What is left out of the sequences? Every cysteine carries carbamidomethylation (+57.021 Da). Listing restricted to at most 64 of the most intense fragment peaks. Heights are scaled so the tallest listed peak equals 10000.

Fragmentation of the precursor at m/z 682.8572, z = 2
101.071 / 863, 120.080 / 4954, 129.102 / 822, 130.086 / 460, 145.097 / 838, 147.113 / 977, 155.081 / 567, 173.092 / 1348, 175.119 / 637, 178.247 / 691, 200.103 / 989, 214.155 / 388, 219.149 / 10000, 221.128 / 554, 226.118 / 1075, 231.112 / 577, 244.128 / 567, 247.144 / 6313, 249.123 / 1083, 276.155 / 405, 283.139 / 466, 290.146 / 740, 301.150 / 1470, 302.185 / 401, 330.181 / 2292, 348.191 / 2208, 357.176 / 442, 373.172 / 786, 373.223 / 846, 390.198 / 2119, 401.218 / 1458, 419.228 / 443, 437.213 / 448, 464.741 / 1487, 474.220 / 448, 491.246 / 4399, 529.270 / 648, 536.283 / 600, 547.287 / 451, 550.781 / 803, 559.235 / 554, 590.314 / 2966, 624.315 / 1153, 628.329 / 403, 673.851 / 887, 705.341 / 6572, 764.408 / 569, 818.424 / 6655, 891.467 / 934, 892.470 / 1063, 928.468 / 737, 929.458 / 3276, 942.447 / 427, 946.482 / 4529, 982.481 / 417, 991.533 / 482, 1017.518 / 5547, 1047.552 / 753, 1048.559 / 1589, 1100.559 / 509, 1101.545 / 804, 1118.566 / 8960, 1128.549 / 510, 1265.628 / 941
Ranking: {"VFTAQIDVTNEK": "99%"}
PTMs: none | Chemical formula: C60H97N15O21 | Share of listed intensity explained: 84% | Bond coverage: 11 of 11 | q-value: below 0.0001 | Measured neutral mass: 1363.700 Da
Fragment matches:
101.071 / 863 <Imm-Q>, 120.080 / 4954 <Imm-F>, 129.102 / 822 <y1-H2O>, 130.086 / 460 <y1-NH3>, 145.097 / 838 <?>, 147.113 / 977 <y1>, 155.081 / 567 <?>, 173.092 / 1348 <?>, 175.119 / 637 <?>, 178.247 / 691 <?>, 200.103 / 989 <int. AQ>, 214.155 / 388 <?>, 219.149 / 10000 <a2>, 221.128 / 554 <int. FT-CO>, 226.118 / 1075 <?>, 231.112 / 577 <int. FT-H2O>, 244.128 / 567 <?>, 247.144 / 6313 <b2>, 249.123 / 1083 <int. FT>, 276.155 / 405 <y2>, 283.139 / 466 <int. TAQ-H2O>, 290.146 / 740 <?>, 301.150 / 1470 <int. TAQ>, 302.185 / 401 <?>, 330.181 / 2292 <b3-H2O>, 348.191 / 2208 <b3>, 357.176 / 442 <int. QID>, 373.172 / 786 <y3-NH3>, 373.223 / 846 <?>, 390.198 / 2119 <y3>, 401.218 / 1458 <b4-H2O>, 419.228 / 443 <b4>, 437.213 / 448 <?>, 464.741 / 1487 <y8-H2O++>, 474.220 / 448 <y4-NH3>, 491.246 / 4399 <y4>, 529.270 / 648 <?>, 536.283 / 600 <?>, 547.287 / 451 <b5>, 550.781 / 803 <y10-H2O++>, 559.235 / 554 <?>, 590.314 / 2966 <y5>, 624.315 / 1153 <y11-H2O++>, 628.329 / 403 <?>, 673.851 / 887 <parent-H2O++>, 705.341 / 6572 <y6>, 764.408 / 569 <?>, 818.424 / 6655 <y7>, 891.467 / 934 <?>, 892.470 / 1063 <?>, 928.468 / 737 <y8-H2O>, 929.458 / 3276 <y8-NH3>, 942.447 / 427 <?>, 946.482 / 4529 <y8>, 982.481 / 417 <?>, 991.533 / 482 <?>, 1017.518 / 5547 <y9>, 1047.552 / 753 <?>, 1048.559 / 1589 <?>, 1100.559 / 509 <y10-H2O>, 1101.545 / 804 <y10-NH3>, 1118.566 / 8960 <y10>, 1128.549 / 510 <?>, 1265.628 / 941 <y11>
Probably co-isolated: ATAAGVQQVVFDR/2 at m/z 681.36, with b2 173.092, y1 175.119, b3 244.128, y2 290.146, y3 437.213, y4 536.283, y7 891.467, y9 1047.552

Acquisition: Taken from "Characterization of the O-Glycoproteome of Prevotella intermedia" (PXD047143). The sample was taken from Prevotella intermedia ATCC 25611 = DSM 20706. The proteins underwent trypsin digestion. MS used: Orbitrap Fusion Lumos.